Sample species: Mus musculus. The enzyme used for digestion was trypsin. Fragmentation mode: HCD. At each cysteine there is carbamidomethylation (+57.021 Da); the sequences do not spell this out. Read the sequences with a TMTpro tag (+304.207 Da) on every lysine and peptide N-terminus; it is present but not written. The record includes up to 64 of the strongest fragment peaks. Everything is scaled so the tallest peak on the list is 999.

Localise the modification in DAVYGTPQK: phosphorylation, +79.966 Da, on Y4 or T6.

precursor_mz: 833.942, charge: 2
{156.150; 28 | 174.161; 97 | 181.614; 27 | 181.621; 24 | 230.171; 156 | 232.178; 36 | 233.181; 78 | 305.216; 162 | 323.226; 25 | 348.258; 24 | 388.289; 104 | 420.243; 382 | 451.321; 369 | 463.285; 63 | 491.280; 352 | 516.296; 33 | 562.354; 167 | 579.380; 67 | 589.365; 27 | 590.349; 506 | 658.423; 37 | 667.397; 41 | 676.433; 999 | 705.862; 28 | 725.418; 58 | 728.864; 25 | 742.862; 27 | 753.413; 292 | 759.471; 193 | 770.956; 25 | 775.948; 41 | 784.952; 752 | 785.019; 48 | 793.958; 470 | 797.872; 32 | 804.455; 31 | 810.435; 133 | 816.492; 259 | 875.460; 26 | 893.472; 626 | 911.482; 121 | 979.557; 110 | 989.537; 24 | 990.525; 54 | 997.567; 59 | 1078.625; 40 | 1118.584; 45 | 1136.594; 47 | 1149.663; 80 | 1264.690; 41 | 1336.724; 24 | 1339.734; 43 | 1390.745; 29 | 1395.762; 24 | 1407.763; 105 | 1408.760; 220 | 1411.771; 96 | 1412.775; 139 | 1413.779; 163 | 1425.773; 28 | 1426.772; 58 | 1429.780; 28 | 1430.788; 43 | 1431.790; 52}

The site is T6: DAVYGT(ph)PQK. Compatible with b4 at 753.413 and b5 at 810.435: T6. Not compatible: Y4.

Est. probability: 99%
Interpreted peaks: 305.216 [tag ion] | 420.243 [b1] | 451.321 [y1] | 463.285 [a2] | 491.280 [b2] | 562.354 [a3] | 579.380 [y2] | 590.349 [b3] | 658.423 [y3-H2O] | 676.433 [y3] | 725.418 [a4] | 753.413 [b4] | 759.471 [y4-H3PO4] | 784.952 [parent-H3PO4^2+] | 810.435 [b5] | 816.492 [y5-H3PO4] | 893.472 [b6-H3PO4] | 979.557 [y6-H3PO4] | 990.525 [b7-H3PO4] | 1078.625 [y7-H3PO4] | 1118.584 [b8-H3PO4] | 1149.663 [y8-H3PO4]